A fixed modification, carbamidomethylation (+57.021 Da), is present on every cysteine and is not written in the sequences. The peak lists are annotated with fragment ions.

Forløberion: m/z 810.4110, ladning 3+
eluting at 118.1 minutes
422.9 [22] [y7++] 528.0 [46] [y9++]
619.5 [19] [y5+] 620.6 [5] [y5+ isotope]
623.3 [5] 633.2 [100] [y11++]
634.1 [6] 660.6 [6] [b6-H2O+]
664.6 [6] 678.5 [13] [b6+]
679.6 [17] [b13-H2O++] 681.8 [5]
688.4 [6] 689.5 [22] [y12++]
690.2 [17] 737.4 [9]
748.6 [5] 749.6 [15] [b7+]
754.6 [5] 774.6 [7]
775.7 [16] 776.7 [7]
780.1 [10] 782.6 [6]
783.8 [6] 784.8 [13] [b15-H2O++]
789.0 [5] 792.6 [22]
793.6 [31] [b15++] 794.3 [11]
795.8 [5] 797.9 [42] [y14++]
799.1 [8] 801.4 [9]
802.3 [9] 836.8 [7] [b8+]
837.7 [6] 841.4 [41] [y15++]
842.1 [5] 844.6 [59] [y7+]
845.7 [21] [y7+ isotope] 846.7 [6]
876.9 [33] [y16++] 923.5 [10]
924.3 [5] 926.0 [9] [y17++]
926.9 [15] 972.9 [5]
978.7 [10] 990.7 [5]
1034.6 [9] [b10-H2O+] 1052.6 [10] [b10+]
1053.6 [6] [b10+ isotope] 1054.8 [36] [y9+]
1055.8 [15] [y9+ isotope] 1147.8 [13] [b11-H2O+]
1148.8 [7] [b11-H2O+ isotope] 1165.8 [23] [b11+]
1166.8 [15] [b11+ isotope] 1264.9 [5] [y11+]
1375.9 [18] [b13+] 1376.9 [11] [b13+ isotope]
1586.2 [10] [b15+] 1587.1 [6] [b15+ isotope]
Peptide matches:
#1 SEFSQVASN[Deamidated]TIPLPLPQPNTCK | 85%
Modified residues: deamidation on N9; Calculated monoisotopic mass: 2428.1944 Da; Matched intensity: 74%; Bond coverage: 9 of 21; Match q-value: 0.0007; Observed mass: 2428.211 Da; Stretches of unproven order: S1-Q5, N9-T10, P12-L13, P14-L15, P16-Q17, P18-K22

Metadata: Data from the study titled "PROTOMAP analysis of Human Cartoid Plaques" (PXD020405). Organism of origin: Homo sapiens. Experimental condition: material: carotid atherosclerotic plaque tissue; clinical group: carotid atherosclerosis; method: SDS-PAGE in-gel tryptic digest, label-free LC-MS/MS; fraction: gel band 2. The enzyme used for digestion was trypsin. Note that fragmentation was by CID. Fragment m/z values are accurate only to about 0.5.